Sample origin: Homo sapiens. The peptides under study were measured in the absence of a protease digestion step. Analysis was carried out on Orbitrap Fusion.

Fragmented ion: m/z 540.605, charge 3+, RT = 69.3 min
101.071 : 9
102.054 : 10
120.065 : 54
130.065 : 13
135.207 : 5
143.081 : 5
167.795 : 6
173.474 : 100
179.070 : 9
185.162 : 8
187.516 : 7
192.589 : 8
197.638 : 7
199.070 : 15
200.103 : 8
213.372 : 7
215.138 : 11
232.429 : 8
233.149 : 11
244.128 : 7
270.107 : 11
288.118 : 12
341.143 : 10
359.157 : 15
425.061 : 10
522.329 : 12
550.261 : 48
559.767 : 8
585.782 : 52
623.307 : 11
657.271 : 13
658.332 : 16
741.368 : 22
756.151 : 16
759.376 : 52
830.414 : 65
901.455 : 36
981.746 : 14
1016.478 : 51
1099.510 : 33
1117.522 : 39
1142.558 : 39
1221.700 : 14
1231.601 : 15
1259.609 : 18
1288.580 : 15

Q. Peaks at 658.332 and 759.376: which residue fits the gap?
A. Measured gap 101.044 versus residue mass 101.048: a match to threonine (T).

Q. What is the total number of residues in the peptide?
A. 15 residues.

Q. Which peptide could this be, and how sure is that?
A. DLRSWTAADTAAQIT (99%)

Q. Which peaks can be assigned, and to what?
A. 830.414 b_7 | 120.065 y_1 | 759.376 b_6 | 585.782 b_11-H2O²⁺ | 1016.478 b_9 | 550.261 b_10-H2O²⁺ | 1117.522 b_10 | 901.455 b_8 | 1099.510 b_10-H2O | 741.368 b_6-H2O | 1259.609 b_12 | 658.332 b_5 | 359.157 TAAD internal | 1231.601 a_12 | 288.118 ADT internal | 233.149 y_2 | 215.138 y_2-H2O | 270.107 ADT-H2O internal | 102.054 y_1-H2O | 101.071 immonium Q | 200.103 AQ internal | 244.128 TAA internal | 143.081 AA internal

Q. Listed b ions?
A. b5, b6, b7, b8, b9, b10 and b12.

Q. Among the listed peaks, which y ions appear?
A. y1 and y2.

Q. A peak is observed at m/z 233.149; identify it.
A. m/z 233.149 corresponds to y_2, i.e. the last 2 residues (IT), charge 1+.

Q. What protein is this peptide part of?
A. HLA class I histocompatibility antigen, B alpha chain (HLA-B, P01889), residues 153 to 167; number of other genes with the same peptide: 1.